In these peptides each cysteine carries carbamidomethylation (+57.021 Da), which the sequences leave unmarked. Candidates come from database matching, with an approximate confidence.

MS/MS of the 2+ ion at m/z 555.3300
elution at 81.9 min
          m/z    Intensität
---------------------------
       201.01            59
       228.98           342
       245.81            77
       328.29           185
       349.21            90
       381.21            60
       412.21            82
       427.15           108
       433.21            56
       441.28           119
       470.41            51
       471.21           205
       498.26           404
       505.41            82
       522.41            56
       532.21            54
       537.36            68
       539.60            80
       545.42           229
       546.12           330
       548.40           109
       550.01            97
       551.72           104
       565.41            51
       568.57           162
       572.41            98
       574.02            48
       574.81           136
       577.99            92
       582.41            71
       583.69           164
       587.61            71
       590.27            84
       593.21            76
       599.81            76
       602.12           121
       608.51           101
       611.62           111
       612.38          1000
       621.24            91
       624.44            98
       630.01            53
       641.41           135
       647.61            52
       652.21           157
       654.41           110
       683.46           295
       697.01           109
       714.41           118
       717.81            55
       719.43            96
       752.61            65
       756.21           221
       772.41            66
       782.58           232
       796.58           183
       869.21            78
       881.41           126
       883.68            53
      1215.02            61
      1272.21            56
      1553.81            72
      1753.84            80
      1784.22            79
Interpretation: VEVVAPGVIAR, probability 99%
Modifications: none
Chemical formula: C50H88N14O14
Theoretical neutral mass: 1108.6604 Da
Share of listed intensity explained: 41%
From protein: ATP synthase subunit alpha (atpA, A0A975BXY0)
Location: 129-139
Precursor neutral mass: 1108.645 Da
Order taken from the database: V1-E2, P6-G7, V8-R11
Peak labels:
y6 612.38
y7 683.46
y8 782.58
y9 881.41
b2 228.98
b3 328.29
b4 427.15
b5 498.26
b7 652.21
a2 201.01
a5 470.41
y4-NH3 or y9^2 441.28
parent-H2O^2 546.12

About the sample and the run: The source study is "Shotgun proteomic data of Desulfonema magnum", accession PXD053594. Sample origin: Desulfonema magnum str. Montpellier. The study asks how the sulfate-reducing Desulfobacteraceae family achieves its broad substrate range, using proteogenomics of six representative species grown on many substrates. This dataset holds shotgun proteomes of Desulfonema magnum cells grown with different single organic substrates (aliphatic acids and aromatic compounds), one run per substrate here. Sample details: material: cells; medium: fumarate; extract: whole-cell lysate, in-solution tryptic digest (shotgun). Proteins were digested with trypsin. Instrument | Bruker Daltonics amaZon series. Fragment m/z values are accurate only to about 0.5.